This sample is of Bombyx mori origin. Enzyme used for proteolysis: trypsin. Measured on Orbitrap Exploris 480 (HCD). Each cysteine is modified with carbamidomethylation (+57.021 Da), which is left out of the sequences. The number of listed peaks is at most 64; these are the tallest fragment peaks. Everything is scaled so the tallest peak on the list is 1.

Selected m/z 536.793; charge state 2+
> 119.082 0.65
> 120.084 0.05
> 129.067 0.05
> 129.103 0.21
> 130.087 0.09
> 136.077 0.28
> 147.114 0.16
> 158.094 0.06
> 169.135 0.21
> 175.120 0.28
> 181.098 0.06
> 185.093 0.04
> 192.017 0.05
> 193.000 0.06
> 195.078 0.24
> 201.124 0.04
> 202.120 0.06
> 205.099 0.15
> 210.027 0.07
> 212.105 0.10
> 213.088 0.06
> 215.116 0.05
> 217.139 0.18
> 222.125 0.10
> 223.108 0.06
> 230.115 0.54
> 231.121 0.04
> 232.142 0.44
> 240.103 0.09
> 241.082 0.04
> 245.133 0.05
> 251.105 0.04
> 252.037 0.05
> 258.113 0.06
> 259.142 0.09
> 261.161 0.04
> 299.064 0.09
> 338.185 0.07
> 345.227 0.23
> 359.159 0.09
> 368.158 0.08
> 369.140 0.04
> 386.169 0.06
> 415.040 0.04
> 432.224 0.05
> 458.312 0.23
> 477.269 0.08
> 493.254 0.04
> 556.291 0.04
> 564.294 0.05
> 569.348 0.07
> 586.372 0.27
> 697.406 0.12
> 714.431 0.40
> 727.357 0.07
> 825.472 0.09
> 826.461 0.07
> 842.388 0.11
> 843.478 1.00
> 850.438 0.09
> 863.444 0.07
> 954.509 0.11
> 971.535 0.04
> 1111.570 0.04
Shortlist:
* TQEQQLIGR (99%)
PTMs: none; Formula: C44H77N15O16; Intensity explained: 53%; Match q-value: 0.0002; Observed mass: 1071.571 Da
Ions assigned:
> 119.082 0.65 ?
> 120.084 0.05 ?
> 129.067 0.05 ?
> 129.103 0.21 ?
> 130.087 0.09 ?
> 136.077 0.28 ?
> 147.114 0.16 ?
> 158.094 0.06 y1-NH3
> 169.135 0.21 ?
> 175.120 0.28 y1
> 181.098 0.06 ?
> 185.093 0.04 ?
> 192.017 0.05 ?
> 193.000 0.06 ?
> 195.078 0.24 ?
> 201.124 0.04 ?
> 202.120 0.06 a2
> 205.099 0.15 ?
> 210.027 0.07 ?
> 212.105 0.10 b2-H2O
> 213.088 0.06 b2-NH3
> 215.116 0.05 y2-NH3
> 217.139 0.18 ?
> 222.125 0.10 ?
> 223.108 0.06 ?
> 230.115 0.54 b2
> 231.121 0.04 ?
> 232.142 0.44 y2
> 240.103 0.09 ?
> 241.082 0.04 ?
> 245.133 0.05 ?
> 251.105 0.04 ?
> 252.037 0.05 ?
> 258.113 0.06 internal QE
> 259.142 0.09 ?
> 261.161 0.04 ?
> 299.064 0.09 ?
> 338.185 0.07 ?
> 345.227 0.23 y3
> 359.159 0.09 b3
> 368.158 0.08 internal QEQ-H2O
> 369.140 0.04 ?
> 386.169 0.06 internal QEQ
> 415.040 0.04 ?
> 432.224 0.05 ?
> 458.312 0.23 y4
> 477.269 0.08 y8-H2O^2+
> 493.254 0.04 ?
> 556.291 0.04 ?
> 564.294 0.05 ?
> 569.348 0.07 y5-NH3
> 586.372 0.27 y5
> 697.406 0.12 y6-NH3
> 714.431 0.40 y6
> 727.357 0.07 ?
> 825.472 0.09 y7-H2O
> 826.461 0.07 ?
> 842.388 0.11 ?
> 843.478 1.00 y7
> 850.438 0.09 ?
> 863.444 0.07 ?
> 954.509 0.11 y8-NH3
> 971.535 0.04 y8
> 1111.570 0.04 ?